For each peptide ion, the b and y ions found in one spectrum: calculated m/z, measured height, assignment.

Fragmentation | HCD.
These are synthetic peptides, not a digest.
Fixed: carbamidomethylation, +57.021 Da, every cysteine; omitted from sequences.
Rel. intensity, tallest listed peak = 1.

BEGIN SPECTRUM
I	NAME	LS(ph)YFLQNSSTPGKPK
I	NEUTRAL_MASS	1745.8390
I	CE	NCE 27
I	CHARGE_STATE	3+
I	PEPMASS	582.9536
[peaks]
  147.11 | 0.020 <y1+>
  244.17 | 0.260 <y2+>
  263.67 | 0.240 <y5++>
  281.09 | 0.070 <b2+>
  314.19 | 0.060 <y6++>
  357.71 | 0.020 <y7++>
  372.26 | 0.010 <y3+>
  401.23 | 0.050 <y8++>
  429.28 | 0.060 <y4+>
  444.15 | 0.010 <b3+>
  458.25 | 0.080 <y9++>
  522.28 | 0.080 <y10++>
  526.33 | 1.000 <y5+>
  578.82 | 0.170 <y11++>
  591.22 | 0.110 <b4+>
  627.38 | 0.260 <y6+>
  652.35 | 0.160 <y12++>
  704.31 | 0.030 <b5+>
  714.41 | 0.380 <y7+>
  733.89 | 0.150 <y13++>
  801.45 | 0.200 <y8+>
  817.38 | 0.090 <y14++>
  832.36 | 0.050 <b6+>
  915.49 | 0.220 <y9+>
  946.41 | 0.020 <b7+>
  1043.55 | 0.060 <y10+>
  1156.63 | 0.030 <y11+>
END SPECTRUM

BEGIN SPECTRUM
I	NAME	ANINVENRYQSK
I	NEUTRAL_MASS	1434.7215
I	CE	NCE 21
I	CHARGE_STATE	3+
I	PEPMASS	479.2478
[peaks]
  186.09 | 0.280 <b2+>
  234.14 | 0.010 <y2+>
  299.17 | 0.040 <b3+>
  398.21 | 0.050 <y6++>
  462.73 | 0.190 <y7++>
  512.26 | 0.400 <y8++>
  569.29 | 0.770 <y9++>
  625.83 | 1.000 <y10++>
  682.85 | 0.220 <y11++>
END SPECTRUM

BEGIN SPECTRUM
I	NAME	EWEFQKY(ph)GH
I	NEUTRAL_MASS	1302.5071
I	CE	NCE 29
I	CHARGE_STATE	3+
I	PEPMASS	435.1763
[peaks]
  156.08 | 0.490 <y1+>
  213.10 | 0.170 <y2+>
  292.62 | 0.160 <y4++>
  316.13 | 0.050 <b2+>
  356.64 | 0.100 <y5++>
  430.18 | 1.000 <y6++>
  456.13 | 0.570 <y3+>
  494.70 | 0.450 <y7++>
  584.22 | 0.810 <y4+>
  587.74 | 0.080 <y8++>
  712.28 | 0.070 <y5+>
  859.35 | 0.090 <y6+>
END SPECTRUM

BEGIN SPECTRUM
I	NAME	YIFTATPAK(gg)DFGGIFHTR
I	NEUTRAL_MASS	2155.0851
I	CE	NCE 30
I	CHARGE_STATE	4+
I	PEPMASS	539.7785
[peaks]
  175.12 | 0.060 <y1+>
  207.12 | 0.040 <y3++>
  276.17 | 0.080 <y2+>
  277.15 | 0.160 <b2+>
  280.65 | 0.030 <y4++>
  394.21 | 0.020 <y7++>
  413.23 | 0.100 <y3+>
  431.22 | 0.030 <y10+++>
  467.75 | 0.060 <y8++>
  487.25 | 0.270 <y12+++>
  520.94 | 0.060 <y13+++>
  525.26 | 0.080 <y9++>
  560.29 | 0.230 <y4+>
  578.30 | 0.030 <y15+++>
  627.32 | 0.040 <y16+++>
  627.65 | 0.020 <b16+++>
  646.33 | 0.100 <y10++>
  681.85 | 0.090 <y11++>
  730.38 | 1.000 <y12++>
  780.90 | 0.220 <y13++>
  787.42 | 0.150 <y7+>
  816.42 | 0.160 <y14++>
  866.94 | 0.100 <y15++>
  872.44 | 0.040 <b15++>
  934.49 | 0.100 <y8+>
  1049.52 | 0.090 <y9+>
END SPECTRUM

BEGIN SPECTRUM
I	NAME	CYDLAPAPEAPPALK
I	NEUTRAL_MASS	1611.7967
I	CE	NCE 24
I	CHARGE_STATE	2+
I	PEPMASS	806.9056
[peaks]
  324.10 | 0.050 <b2+>
  439.13 | 0.220 <b3+>
  495.78 | 0.020 <y10++>
  525.34 | 0.110 <y5+>
  552.21 | 0.130 <b4+>
  596.38 | 0.030 <y6+>
  623.25 | 0.280 <b5+>
  791.34 | 0.030 <b7+>
  822.47 | 0.120 <y8+>
  893.51 | 0.020 <y9+>
  990.56 | 1.000 <y10+>
  1061.60 | 0.170 <y11+>
  1088.47 | 0.020 <b10+>
  1174.68 | 0.030 <y12+>
  1289.71 | 0.030 <y13+>
END SPECTRUM

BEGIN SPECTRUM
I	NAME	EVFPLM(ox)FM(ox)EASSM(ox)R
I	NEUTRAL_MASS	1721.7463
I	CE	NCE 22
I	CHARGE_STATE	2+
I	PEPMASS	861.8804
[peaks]
  229.12 | 0.070 <b2+>
  376.19 | 0.040 <b3+>
  409.19 | 0.020 <y3+>
  496.22 | 0.030 <y4+>
  567.26 | 0.020 <y5+>
  674.29 | 1.000 <y11++>
  696.30 | 0.020 <y6+>
  733.36 | 0.020 <b6+>
  747.82 | 0.440 <y12++>
  843.33 | 0.020 <y7+>
  990.40 | 0.050 <y8+>
  1137.44 | 0.040 <y9+>
  1250.52 | 0.010 <y10+>
  1347.57 | 0.110 <y11+>
END SPECTRUM

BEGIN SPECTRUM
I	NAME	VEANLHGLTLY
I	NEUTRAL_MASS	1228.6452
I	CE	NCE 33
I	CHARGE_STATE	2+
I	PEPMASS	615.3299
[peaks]
  182.08 | 1.000 <y1+>
  229.12 | 0.700 <b2+>
  295.17 | 0.320 <y2+>
  300.16 | 0.070 <b3+>
  361.19 | 0.030 <b7++>
  396.21 | 0.020 <y3+>
  414.20 | 0.060 <b4+>
  417.73 | 0.030 <b8++>
  468.25 | 0.060 <b9++>
  527.28 | 0.070 <b5+>
  664.34 | 0.260 <b6+>
  703.38 | 0.170 <y6+>
  721.36 | 0.270 <b7+>
  816.46 | 0.070 <y7+>
  834.45 | 0.370 <b8+>
  930.50 | 0.060 <y8+>
  935.49 | 0.550 <b9+>
  1001.54 | 0.330 <y9+>
  1048.58 | 0.110 <b10+>
  1130.58 | 0.100 <y10+>
END SPECTRUM

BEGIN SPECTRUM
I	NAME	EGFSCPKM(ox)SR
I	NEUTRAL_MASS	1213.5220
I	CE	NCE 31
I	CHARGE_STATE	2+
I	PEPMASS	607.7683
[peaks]
  175.12 | 0.120 <y1+>
  187.07 | 0.120 <b2+>
  262.15 | 0.060 <y2+>
  317.67 | 0.050 <y5++>
  334.14 | 0.120 <b3+>
  397.69 | 0.190 <y6++>
  409.19 | 0.140 <y3+>
  421.17 | 0.040 <b4+>
  441.20 | 0.350 <y7++>
  514.74 | 0.260 <y8++>
  537.28 | 0.040 <y4+>
  543.25 | 0.360 <y9++>
  581.20 | 0.040 <b5+>
  634.33 | 1.000 <y5+>
  794.36 | 0.280 <y6+>
  881.40 | 0.350 <y7+>
  1028.47 | 0.040 <y8+>
END SPECTRUM